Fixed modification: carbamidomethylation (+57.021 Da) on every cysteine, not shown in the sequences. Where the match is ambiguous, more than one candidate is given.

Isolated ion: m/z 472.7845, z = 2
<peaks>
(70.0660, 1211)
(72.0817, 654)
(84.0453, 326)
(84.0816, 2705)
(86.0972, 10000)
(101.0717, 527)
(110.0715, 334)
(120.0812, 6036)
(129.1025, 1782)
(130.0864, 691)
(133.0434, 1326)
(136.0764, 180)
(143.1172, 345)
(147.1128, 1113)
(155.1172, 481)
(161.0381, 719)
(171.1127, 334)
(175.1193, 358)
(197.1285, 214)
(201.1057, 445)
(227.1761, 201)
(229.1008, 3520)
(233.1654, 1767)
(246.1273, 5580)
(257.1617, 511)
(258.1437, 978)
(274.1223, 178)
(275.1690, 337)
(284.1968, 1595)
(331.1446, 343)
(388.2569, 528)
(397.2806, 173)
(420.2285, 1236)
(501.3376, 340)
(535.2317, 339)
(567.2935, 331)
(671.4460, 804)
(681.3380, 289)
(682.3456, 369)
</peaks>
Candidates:
  CIGILLQK, probability 0.99
PTMs: only the fixed ones
Theoretical neutral mass: 943.5525 Da
Precursor error: +2.1 ppm
Explained intensity: 62%
Bond coverage: 6 of 7
Precursor neutral mass: 943.554 Da
Ion assignments: 147.1128 y(1), 275.1690 y(2), 388.2569 y(3), 501.3376 y(4), 671.4460 y(6), 274.1223 b(2), 331.1446 b(3), 129.1025 y(1)-18, 130.0864 y(1)-17, 257.1617 y(2)-18, 258.1437 y(2)-17, 133.0434 a(1), 246.1273 a(2), 143.1172 internal-IG-28, 171.1127 internal-IG, 227.1761 internal-IL, 284.1968 internal-IGI, 397.2806 internal-IGIL, 84.0453 Imm-Q-17, 84.0816 Imm-K-17, 86.0972 Imm-L/I, 101.0717 Imm-Q

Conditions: organism=Arabidopsis thaliana. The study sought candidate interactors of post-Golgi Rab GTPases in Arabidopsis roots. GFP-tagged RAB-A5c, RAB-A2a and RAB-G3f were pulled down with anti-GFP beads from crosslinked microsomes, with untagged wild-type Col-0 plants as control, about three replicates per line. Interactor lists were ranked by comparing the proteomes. Experimental condition: strain: Col-0; material: roots; treatment: naphthyl acetic acid; dose: 5 µM; time: 3 days after treatment (17 days growth); medium: 0.3x Murashige and Skoog, 1% sucrose, liquid; extract: anti-GFP co-immunoprecipitation of crosslinked microsomes. Proteolytic enzyme: trypsin. The instrument was Q Exactive.